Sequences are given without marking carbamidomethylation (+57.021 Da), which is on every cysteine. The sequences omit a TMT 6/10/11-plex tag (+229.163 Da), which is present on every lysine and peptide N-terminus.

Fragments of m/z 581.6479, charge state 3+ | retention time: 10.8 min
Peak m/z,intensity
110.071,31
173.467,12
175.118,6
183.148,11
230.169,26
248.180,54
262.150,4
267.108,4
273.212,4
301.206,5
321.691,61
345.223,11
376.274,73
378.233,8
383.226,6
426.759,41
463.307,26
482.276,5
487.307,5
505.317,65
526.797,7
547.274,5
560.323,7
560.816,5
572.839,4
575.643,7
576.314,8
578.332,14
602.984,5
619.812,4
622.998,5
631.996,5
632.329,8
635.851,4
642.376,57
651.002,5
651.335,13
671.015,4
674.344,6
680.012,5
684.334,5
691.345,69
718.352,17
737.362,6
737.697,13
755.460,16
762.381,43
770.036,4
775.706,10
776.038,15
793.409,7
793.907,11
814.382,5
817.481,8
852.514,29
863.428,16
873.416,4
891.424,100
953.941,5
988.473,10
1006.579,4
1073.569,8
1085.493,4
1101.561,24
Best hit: ATSSDAEPLHEK
Confidence: 0.99
Mods: only the fixed ones
Monoisotopic mass: 1741.9252 Da
Precursor error: -1.9 ppm
Matched intensity: 69%
Source protein: Terpene cyclase/mutase family member (CTHT_0027770, G0S783)
Protein's organism: Chaetomium thermophilum
Termini: one end was not made by the enzyme
Stretches of unproven order: T2-S4
Assigned peaks:
110.07  imm(H)
230.17  tag ion
267.11  int HE
273.21  a1
301.21  b1
321.69  y3++
376.27  y1
378.23  y4++
426.76  y5++
482.28  y6-H2O++
487.31  y2-H2O
505.32  y2
526.80  y7++
575.64  p-H2O+++
576.31  b4
619.81  b10++
642.38  y3
684.33  b11++
691.35  b5
755.46  y4
762.38  b6
852.51  y5
863.43  a7
873.42  b7-H2O
891.42  b7
988.47  b8
1073.57  a9
1101.56  b9

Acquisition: The sample was sourced from Thermochaetoides thermophila. Sample conditions: strain: CGMCC 3.17990; material: mycelium; medium: CCM medium; time: 3 days growth; temperature: 30, 50 and 55 °C mixed in one TMT set; fraction: 2. The protease used was trypsin. Precursors were fragmented using HCD; instrument: Q Exactive Plus.